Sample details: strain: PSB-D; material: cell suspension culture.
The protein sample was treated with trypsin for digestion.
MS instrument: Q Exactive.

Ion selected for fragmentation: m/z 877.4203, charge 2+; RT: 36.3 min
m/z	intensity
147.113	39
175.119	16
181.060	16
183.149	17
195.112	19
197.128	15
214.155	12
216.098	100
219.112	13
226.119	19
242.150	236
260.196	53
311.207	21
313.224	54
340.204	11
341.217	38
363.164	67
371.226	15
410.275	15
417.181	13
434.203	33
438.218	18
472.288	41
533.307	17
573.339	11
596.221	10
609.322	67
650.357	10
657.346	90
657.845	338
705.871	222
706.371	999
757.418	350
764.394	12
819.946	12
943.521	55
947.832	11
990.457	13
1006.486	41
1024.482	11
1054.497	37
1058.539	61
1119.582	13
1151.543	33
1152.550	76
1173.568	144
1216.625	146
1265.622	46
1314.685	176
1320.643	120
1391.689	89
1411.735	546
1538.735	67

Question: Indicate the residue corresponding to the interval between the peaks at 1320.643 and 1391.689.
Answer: Difference 71.046, in line with alanine (A) (residue mass 71.037).

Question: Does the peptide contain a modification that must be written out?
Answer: The answer is no.

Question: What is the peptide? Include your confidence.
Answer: SQFAFDDSVPSTPLSR
Estimated confidence: 99%
Runners-up: n/a

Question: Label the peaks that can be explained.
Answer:
y_7 757.418
y_11 1173.568
y_12 1320.643
b_2 216.098
y_13 1391.689
y_14 1538.735
b_3 363.164
y_10 1058.539
y_9 943.521
y_4 472.288
b_4 434.203
y_1 175.119
b_4-17 417.181
y_5 573.339
Probable second peptide in the scan: AGIVPPPIQNNNFEIK (2+), giving y_1 147.113, b_3 242.150, y_2 260.196, b_4 341.217, y_6 764.394, y_9 1119.582, y_10 1216.625